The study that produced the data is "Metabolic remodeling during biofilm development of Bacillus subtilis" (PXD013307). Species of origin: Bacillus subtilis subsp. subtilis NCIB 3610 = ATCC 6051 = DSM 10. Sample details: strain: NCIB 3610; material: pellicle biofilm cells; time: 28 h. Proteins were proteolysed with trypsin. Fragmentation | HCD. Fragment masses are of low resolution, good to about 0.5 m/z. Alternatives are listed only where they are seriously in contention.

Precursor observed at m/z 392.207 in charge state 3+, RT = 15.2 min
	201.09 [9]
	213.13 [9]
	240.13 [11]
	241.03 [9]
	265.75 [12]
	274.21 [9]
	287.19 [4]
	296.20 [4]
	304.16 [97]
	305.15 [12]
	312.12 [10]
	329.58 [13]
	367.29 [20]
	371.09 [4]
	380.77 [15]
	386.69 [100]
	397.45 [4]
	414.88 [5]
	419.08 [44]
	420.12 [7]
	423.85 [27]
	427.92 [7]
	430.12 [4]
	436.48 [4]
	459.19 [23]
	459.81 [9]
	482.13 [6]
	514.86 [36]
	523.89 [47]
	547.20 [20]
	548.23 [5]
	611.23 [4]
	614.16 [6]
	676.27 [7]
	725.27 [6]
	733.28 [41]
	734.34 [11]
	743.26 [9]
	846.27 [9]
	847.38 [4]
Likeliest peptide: KEALGEKDER
Certainty: 0.99
Chemical formula: C48H83N15O19 | Intensity explained: 65% | Backbone bonds with an ion: 8 of 9 | Organism: Bacillus subtilis | Neutral mass: 1173.599 Da | Stretches of unproven order: E9-R10
Fragment ions:
y2 +ER 304.16
y3 +D 419.08
y4 +K 547.20
y4²⁺ 274.21
y5 +E 676.27
y6 +G 733.28
y6²⁺ 367.29
y7 +L 846.27
y7²⁺ 423.85
y8²⁺ +A 459.19
y9²⁺ +E 523.89
y5-H2O²⁺ 329.58
y9-H2O²⁺ 514.86
b2-H2O 240.13
b3-NH3 312.12
b6-NH3 611.23
y3 13C 420.12
y4 13C 548.23
y6 13C 734.34
y7 13C 847.38